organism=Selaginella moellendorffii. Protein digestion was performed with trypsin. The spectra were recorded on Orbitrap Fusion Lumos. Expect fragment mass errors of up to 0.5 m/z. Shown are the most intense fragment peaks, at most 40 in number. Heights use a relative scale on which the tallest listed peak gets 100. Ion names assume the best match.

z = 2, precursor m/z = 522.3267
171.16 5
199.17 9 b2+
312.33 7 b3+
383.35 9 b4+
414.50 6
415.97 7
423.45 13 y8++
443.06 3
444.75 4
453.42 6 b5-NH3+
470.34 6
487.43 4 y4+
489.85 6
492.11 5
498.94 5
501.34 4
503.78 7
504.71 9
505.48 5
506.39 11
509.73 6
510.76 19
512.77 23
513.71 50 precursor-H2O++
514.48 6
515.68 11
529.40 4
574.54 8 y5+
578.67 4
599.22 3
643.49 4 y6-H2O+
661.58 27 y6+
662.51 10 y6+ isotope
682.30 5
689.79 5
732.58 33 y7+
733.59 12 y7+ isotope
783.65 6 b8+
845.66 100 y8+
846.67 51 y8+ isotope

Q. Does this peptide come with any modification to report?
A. No, nothing to report.

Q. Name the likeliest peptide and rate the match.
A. VVLASSIINK - 99%

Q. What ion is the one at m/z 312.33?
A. m/z 312.33 is due to b3+, that is, the first 3 residues (VVL), charge 1+.